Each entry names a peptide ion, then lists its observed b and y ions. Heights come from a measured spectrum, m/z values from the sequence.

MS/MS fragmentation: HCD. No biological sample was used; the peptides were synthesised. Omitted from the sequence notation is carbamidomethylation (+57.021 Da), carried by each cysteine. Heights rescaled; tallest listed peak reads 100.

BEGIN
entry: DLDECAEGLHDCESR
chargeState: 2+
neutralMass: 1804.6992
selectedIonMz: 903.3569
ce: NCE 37
(1462.569, 16)(y12) (1173.495, 56)(y10)
(1102.458, 37)(y9) (973.416, 92)(y8)
(916.394, 14)(y7) (803.310, 92)(y6)
(667.267, 37)(y11^2) (666.251, 60)(y5)
(551.224, 100)(y4) (473.188, 18)(b4)
(344.145, 55)(b3) (262.151, 76)(y2)
(229.118, 76)(b2) (175.119, 22)(y1)
END

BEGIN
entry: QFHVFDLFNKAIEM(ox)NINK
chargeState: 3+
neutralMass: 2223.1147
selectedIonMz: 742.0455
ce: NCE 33
(1337.688, 11)(y11) (1190.620, 14)(y10)
(1148.552, 21)(b9) (1076.577, 14)(y9)
(1034.509, 21)(b8) (975.001, 21)(y16^2)
(948.482, 96)(y8) (925.948, 7)(b15^2)
(906.472, 29)(y15^2) (887.441, 29)(b7)
(877.445, 75)(y7) (856.937, 32)(y14^2)
(795.409, 14)(b13^2) (783.403, 11)(y13^2)
(774.357, 29)(b6) (764.361, 50)(y6)
(725.890, 18)(y12^2) (659.330, 14)(b5)
(635.318, 29)(y5) (538.792, 14)(y9^2)
(512.262, 21)(b4) (488.283, 21)(y4)
(444.224, 7)(b7^2) (413.193, 61)(b3)
(374.240, 14)(y3) (276.134, 11)(b2)
(261.156, 100)(y2) (147.113, 64)(y1)
END

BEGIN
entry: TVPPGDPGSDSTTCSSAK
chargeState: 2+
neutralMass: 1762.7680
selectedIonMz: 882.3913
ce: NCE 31
(1466.606, 1)(y15) (1197.505, 10)(y12)
(841.372, 1)(y8) (782.333, 100)(y16^2)
(733.807, 6)(y15^2) (599.256, 1)(y12^2)
(201.123, 2)(b2)
END

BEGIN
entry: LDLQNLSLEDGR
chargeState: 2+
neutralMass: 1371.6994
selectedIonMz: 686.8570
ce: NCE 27
(1259.623, 6)(y11) (1144.596, 7)(y10)
(1031.512, 26)(y9) (903.453, 69)(y8)
(789.410, 34)(y7) (784.420, 2)(b7)
(697.388, 10)(b6) (676.326, 100)(y6)
(589.294, 21)(y5) (584.304, 13)(b5)
(572.801, 11)(y10^2) (516.259, 6)(y9^2)
(476.210, 18)(y4) (470.261, 8)(b4)
(347.167, 11)(y3) (342.202, 12)(b3)
(232.140, 16)(y2) (229.118, 17)(b2)
END

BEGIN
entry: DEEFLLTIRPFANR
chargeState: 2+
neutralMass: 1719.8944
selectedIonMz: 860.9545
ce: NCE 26
(1546.790, 6)(b13) (1361.710, 2)(b11)
(1117.589, 8)(b9) (1087.637, 2)(y9)
(974.553, 2)(y8) (873.505, 1)(y7)
(848.404, 2)(b7) (803.441, 100)(y13^2)
(760.421, 2)(y6) (747.356, 3)(b6)
(738.920, 31)(y12^2) (674.398, 25)(y11^2)
(634.272, 7)(b5) (604.320, 14)(y5)
(544.322, 2)(y9^2) (521.188, 9)(b4)
(487.780, 2)(y8^2) (374.119, 10)(b3)
(360.199, 1)(y3) (289.162, 1)(y2)
(245.077, 4)(b2) (175.119, 15)(y1)
END

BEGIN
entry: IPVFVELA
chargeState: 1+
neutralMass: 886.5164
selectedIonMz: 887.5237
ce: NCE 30
(798.476, 14)(b7) (685.392, 100)(b6)
(556.349, 37)(b5) (457.281, 66)(b4)
(310.213, 48)(b3) (211.144, 34)(b2)
END

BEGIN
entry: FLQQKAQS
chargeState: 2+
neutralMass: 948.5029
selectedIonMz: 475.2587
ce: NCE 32
(802.442, 26)(y7) (716.409, 28)(b6)
(689.358, 100)(y6) (561.299, 83)(y5)
(517.277, 20)(b4) (433.241, 99)(y4)
(401.725, 10)(y7^2) (389.218, 19)(b3)
(345.182, 12)(y6^2) (261.160, 78)(b2)
(234.108, 19)(y2) (106.050, 25)(y1)
END